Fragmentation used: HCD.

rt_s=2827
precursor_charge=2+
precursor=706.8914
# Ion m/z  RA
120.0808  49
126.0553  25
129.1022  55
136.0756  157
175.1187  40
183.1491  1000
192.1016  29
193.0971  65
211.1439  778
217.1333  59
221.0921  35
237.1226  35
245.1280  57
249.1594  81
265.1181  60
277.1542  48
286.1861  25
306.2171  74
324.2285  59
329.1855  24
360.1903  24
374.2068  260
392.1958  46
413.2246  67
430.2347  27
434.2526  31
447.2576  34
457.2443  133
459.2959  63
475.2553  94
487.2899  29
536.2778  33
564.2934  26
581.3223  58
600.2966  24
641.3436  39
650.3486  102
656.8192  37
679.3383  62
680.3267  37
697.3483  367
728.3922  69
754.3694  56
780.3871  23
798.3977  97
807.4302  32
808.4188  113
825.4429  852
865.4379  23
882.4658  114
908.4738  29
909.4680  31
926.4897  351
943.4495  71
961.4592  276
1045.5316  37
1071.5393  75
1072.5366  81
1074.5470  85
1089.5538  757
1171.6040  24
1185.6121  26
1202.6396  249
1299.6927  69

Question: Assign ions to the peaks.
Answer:
| m/z | ion |
|---|---|
| 434.2526 | y3 |
| 581.3223 | y4 |
| 728.3922 | y5 |
| 825.4429 | y6 |
| 413.2246 | y6^2+ |
| 926.4897 | y7 |
| 1089.5538 | y8 |
| 1202.6396 | y9 |
| 1299.6927 | y10 |
| 650.3486 | y10^2+ |
| 211.1439 | b2 |
| 324.2285 | b3 |
| 487.2899 | b4 |
| 129.1022 | y1-H2O |
| 286.1861 | y2-NH3 |
| 564.2934 | y4-NH3 |
| 808.4188 | y6-NH3 |
| 908.4738 | y7-H2O |
| 909.4680 | y7-NH3 |
| 1071.5393 | y8-H2O |
| 1072.5366 | y8-NH3 |
| 536.2778 | y8-H2O^2+ |
| 1185.6121 | y9-NH3 |
| 641.3436 | y10-H2O^2+ |
| 306.2171 | b3-H2O |
| 183.1491 | a2 |
| 459.2959 | a4 |
| 217.1333 | int PF-CO |
| 237.1226 | int YT-CO |
| 245.1280 | int PF |
| 249.1594 | int IY-CO |
| 265.1181 | int YT |
| 277.1542 | int IY |
| 374.2068 | int PIY |
| 392.1958 | int PFF |
| 475.2553 | int PIYT |
| 679.3383 | int PFFMR |
| 120.0808 | imm. F |
| 136.0756 | imm. Y |

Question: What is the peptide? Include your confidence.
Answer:
  IPIYTPFFMRK (very high)

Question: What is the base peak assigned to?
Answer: The peak at m/z 183.1491 is the ion a2, which here means the first 2 residues (IP), charge 1+, minus CO.